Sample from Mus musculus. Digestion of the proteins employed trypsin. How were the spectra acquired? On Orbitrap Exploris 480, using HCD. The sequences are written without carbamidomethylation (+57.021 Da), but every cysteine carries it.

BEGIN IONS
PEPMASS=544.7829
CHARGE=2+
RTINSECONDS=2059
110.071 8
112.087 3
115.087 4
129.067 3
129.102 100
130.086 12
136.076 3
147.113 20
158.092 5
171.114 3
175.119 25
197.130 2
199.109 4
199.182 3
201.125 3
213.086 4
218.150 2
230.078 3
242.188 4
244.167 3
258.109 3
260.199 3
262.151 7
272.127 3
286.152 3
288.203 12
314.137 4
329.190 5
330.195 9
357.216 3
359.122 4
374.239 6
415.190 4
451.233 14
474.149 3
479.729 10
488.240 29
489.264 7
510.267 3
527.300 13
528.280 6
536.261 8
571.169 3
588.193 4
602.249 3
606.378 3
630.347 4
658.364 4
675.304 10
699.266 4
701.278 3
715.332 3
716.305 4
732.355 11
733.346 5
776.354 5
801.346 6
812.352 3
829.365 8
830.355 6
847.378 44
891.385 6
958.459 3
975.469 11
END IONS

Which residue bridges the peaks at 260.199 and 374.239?
A gap of 114.040 fits asparagine (N), residue mass 114.043.

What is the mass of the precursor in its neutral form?
Take the m/z, subtract 1.00728, multiply what remains by 2, and you get 1087.551 Da.

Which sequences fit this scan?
{"IKDNEDNIK": "very strong"}

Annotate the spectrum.
147.113  y1
260.199  y2
374.239  y3
489.264  y4
732.355  y6
847.378  y7
975.469  y8
488.240  y8^2
242.188  b2
357.216  b3
715.332  b6
829.365  b7
415.190  b7^2
129.102  y1-H2O
130.086  y1-NH3
830.355  y7-NH3
958.459  y8-NH3
479.729  y8-NH3^2
812.352  b7-NH3
536.261  precursor-NH3^2
359.122  internal DNE
474.149  internal DNED
Another precursor seems to contribute: TPDTPNSDSR (2+, m/z 545.24): y1 175.119, b2 199.109, y2 262.151, b3 314.137, y6 675.304, y7 776.354, y8 891.385